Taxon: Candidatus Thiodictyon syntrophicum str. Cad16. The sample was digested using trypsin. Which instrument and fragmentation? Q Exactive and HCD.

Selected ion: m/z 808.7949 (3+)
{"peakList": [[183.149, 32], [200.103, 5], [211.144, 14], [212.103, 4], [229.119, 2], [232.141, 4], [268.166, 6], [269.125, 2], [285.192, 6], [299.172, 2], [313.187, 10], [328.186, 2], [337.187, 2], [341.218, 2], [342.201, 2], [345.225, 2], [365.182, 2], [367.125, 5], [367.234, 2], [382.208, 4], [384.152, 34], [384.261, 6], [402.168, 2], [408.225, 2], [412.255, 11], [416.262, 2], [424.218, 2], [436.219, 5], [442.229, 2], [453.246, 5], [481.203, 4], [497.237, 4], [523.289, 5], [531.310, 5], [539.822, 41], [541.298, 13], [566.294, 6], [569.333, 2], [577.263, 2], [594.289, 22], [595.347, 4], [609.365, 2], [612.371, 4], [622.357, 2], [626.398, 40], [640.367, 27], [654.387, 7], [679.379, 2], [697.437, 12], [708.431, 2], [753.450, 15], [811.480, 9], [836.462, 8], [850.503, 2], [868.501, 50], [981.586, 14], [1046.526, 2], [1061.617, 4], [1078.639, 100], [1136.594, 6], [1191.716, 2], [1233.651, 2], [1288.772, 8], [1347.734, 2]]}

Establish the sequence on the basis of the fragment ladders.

Precursor (3+) at m/z 808.7949: neutral mass 2423.363 Da.

y series | from C-terminus | start H2O + H+ (19.018):
y2 232.141: +213.123 = a gap that could be G + R, or N + V
y3 345.225: +113.084 = L/I
y4 416.262: +71.037 = A
y6 626.398: +210.136 = a gap that could be L/I + P
y7 697.437: +71.039 = A
y8 811.480: +114.043 = N
y9 868.501: +57.021 = G
y10 981.586: +113.085 = L/I
y11 1078.639: +97.053 = P
y12 1191.716: +113.077 = L/I
y13 1288.772: +97.056 = P
From the final y ion to the whole peptide (MH+): 1135.60 = a gap that this step does not resolve

b ions, from the N-terminus, starting at a proton (1.007):
b? 200.103: +199.096 = a gap that could be A + Q
b? 313.187: +113.084 = L/I
b? 412.255: +99.068 = V
b? 541.298: +129.043 = E
b? 640.367: +99.069 = V
b? 753.450: +113.083 = L/I
b? 850.503: +97.053 = P
b? 1136.594: +286.091 = a gap that this step does not resolve
b? 1233.651: +97.057 = P

Reading, N- to C-terminus: [gap 199.096]LVEVLP[gap 286.091]PLPLGNA[gap 210.136]AL[gap 213.123] (unresolved stretches are given as masses). Each L may be isoleucine.

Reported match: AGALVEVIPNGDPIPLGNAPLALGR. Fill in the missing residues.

The gap of 199.096 is AGA, calculated 199.096.
The gap of 286.091 is NGD, calculated 286.091.
The gap of 210.136 is PL, calculated 210.137.
The gap of 213.123 is GR, calculated 213.123.
Whole peptide: calculated 2423.354 Da, measured 2423.363.

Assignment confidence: very high
Fragment ions: 1078.639 y11; 868.501 y9; 539.822 y11^2+; 626.398 y6; 384.152 int PNGD; 183.149 int IP-CO; 640.367 b7; 594.289 int PNGDPI; 753.450 b8; 981.586 y10; 211.144 int IP; 541.298 b6; 697.437 y7; 412.255 b5; 313.187 b4; 811.480 y8; 1288.772 y13; 836.462 y17^2+; 285.192 a4; 384.261 a5; 1136.594 b12; 268.166 int PLG; 200.103 b3; 453.246 int PLGNA; 531.310 y11-NH3^2+; 523.289 b6-H2O; 1061.617 y11-NH3; 232.141 y2; 212.103 int PN; 382.208 int IPNG; 481.203 int PNGDP; 612.371 a7; 269.125 int PNG; 345.225 y3; 416.262 y4; 1233.651 b13; 342.201 int LVE; 341.218 int GALV; 328.186 int VEV; 229.119 int VE; 1191.716 y12; 622.357 b7-H2O; 850.503 b9